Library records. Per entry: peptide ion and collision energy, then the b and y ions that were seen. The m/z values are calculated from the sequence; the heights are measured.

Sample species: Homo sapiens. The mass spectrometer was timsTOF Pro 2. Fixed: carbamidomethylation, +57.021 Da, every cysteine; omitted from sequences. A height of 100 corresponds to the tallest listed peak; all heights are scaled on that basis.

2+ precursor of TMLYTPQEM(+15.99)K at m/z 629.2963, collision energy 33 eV
233.095 36 b2
294.148 28 y2
346.180 75 b3
423.191 36 y3
509.243 15 b4
551.249 7 y4
610.291 32 b5
648.302 100 y5
749.350 62 y6
912.413 36 y7
1025.497 15 y8
1111.480 8 b9

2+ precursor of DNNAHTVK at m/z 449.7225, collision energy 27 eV
230.077 40 b2
344.120 16 b3
347.229 73 y3
415.157 32 b4
484.288 43 y4
555.325 15 y5
653.264 57 b6
669.368 100 y6
783.411 33 y7

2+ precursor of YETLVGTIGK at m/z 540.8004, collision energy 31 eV
293.113 54 b2
317.218 70 y3
394.161 72 b3
418.266 54 y4
475.287 75 y5
507.245 22 b4
574.356 74 y6
687.440 75 y7
788.488 100 y8
877.467 42 b8
917.530 53 y9

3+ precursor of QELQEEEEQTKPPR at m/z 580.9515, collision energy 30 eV
249.163 58 y4²⁺
258.108 50 b2
272.172 33 y2
363.716 13 y6²⁺
369.224 73 y3
371.193 67 b3
492.759 62 y8²⁺
497.319 52 y4
557.280 100 y9²⁺
598.367 77 y5
621.802 55 y10²⁺
628.294 25 b5
685.831 71 y11²⁺
686.815 15 b11²⁺
726.426 46 y6
742.373 64 y12²⁺
757.336 12 b6
806.894 69 y13²⁺
855.468 12 y7
984.511 12 y8

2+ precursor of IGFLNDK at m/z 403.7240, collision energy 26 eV
262.140 4 y2
318.181 9 b3
376.183 26 y3
489.267 31 y4
636.335 13 y5
693.357 100 y6